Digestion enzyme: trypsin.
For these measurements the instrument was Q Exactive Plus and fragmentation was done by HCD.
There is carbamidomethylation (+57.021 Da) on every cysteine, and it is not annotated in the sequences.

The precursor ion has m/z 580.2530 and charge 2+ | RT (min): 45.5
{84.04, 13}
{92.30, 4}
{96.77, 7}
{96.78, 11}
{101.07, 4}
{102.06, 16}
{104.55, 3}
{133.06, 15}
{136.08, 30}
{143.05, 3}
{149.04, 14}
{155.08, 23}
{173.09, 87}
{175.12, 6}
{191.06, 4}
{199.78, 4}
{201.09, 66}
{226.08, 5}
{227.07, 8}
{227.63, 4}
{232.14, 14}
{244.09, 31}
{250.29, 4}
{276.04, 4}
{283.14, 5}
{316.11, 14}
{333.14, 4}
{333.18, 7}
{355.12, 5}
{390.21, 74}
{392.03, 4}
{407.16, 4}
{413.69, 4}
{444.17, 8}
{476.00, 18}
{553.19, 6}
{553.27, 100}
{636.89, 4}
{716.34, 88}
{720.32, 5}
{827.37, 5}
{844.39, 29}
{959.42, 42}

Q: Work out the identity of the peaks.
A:
175.12	y_1+ +R
232.14	y_2+ +G
333.18	y_3+ +T
390.21	y_4+ +G
553.27	y_5+ +Y
716.34	y_6+ +Y
844.39	y_7+ +Q
959.42	y_8+ +N(deam)
201.09	b_2+ +AE
316.11	b_3+ +N(deam)
444.17	b_4+ +Q
827.37	y_7-NH3+
413.69	y_7-H2O++
173.09	a_2+
244.09	internal-N(deam)Q
407.16	internal-N(deam)QY
84.04	Imm-E-H2O
101.07	Imm-Q
102.06	Imm-E
136.08	Imm-Y

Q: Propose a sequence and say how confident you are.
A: AEN(deam)QYYGTGR
Match probability: 99%
Not ruled out: nothing close

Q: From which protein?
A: Small ribosomal subunit protein uS9 (rpsI, P0A7X5, Escherichia coli), residues 2 to 11.

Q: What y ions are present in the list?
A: y1, y2, y3, y4, y5, y6, y7 and y8.

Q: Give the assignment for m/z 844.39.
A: Ion: y_7+. m/z: 844.39. Corresponds to the last 7 residues (QYYGTGR), charge 1+.

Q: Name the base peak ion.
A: The ion y_5+ gives the peak at m/z 553.27; it corresponds to the last 5 residues (YGTGR), charge 1+.